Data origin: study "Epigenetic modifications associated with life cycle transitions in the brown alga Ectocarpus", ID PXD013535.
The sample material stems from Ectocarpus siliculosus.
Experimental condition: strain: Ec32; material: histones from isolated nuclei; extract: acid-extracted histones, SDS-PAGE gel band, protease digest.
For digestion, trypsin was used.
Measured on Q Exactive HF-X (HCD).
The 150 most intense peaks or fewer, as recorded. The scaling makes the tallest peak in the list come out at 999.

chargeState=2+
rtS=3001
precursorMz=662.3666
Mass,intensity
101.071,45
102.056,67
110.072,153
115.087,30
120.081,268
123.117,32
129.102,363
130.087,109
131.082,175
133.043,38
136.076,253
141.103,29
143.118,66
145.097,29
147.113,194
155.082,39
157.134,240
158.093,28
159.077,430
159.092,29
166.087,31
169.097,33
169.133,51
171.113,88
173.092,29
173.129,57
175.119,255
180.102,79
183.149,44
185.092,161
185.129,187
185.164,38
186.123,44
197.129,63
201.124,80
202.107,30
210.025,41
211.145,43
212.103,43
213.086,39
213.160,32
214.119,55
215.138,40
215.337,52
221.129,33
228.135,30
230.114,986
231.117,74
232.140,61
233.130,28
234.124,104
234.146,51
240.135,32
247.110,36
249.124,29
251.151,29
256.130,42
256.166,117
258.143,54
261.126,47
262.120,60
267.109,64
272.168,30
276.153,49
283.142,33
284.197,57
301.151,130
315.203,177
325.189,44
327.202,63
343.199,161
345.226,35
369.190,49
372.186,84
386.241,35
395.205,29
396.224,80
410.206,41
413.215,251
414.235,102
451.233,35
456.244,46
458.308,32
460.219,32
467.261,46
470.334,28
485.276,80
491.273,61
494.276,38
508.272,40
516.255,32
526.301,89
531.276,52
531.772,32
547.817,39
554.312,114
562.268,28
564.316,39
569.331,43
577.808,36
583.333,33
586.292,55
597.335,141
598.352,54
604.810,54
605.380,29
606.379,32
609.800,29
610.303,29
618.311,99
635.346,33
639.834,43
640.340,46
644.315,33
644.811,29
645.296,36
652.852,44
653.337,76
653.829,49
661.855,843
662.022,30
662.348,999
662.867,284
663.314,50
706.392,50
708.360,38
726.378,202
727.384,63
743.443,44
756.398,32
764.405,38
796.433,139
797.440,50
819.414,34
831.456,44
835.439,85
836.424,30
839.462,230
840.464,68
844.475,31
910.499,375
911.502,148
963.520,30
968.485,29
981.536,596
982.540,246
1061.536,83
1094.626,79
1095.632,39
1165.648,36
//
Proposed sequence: SAAIAAIEALHEK
Match confidence: 99%
PTMs: none
Monoisotopic mass: 1322.7194 Da
Error: -0.6 ppm
Matched intensity: 48%
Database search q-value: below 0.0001
Species: Ectocarpus siliculosus
Precursor neutral mass: 1322.719 Da
Residues the ladder does not order: S1-A2
Annotation: 102.056 = Imm-E; 110.072 = Imm-H; 129.102 = y1-18; 130.087 = y1-17; 131.082 = a2; 147.113 = y1; 157.134 = internal AI-28; 159.077 = b2; 185.129 = internal AI; 212.103 = b3-18; 230.114 = b3; 231.117 = b3 isotope; 251.151 = internal LH; 256.166 = internal AAI; 258.143 = y2-18; 267.109 = internal HE; 276.153 = y2; 315.203 = a4; 325.189 = b4-18; 327.202 = internal AAIA; 343.199 = b4; 386.241 = a5; 395.205 = y3-18; 396.224 = b5-18; 413.215 = y3; 414.235 = b5; 451.233 = internal EALH; 467.261 = b6-18; 485.276 = b6; 491.273 = y9^2+; 526.301 = y4; 547.817 = y10^2+; 583.333 = y11^2+; 597.335 = y5; 598.352 = b7; 708.360 = y6-18; 726.378 = y6; 727.384 = y6 isotope; 839.462 = y7; 840.464 = y7 isotope; 910.499 = y8; 911.502 = y8 isotope; 963.520 = y9-18; 981.536 = y9; 982.540 = y9 isotope; 1094.626 = y10; 1095.632 = y10 isotope; 1165.648 = y11
Likely interfering peptide: AVIAGDPLPAENR/2 at m/z 661.86, with 171.113 = b2; 175.119 = y1; 284.197 = b3; 586.292 = y5; 796.433 = y7; 968.485 = y9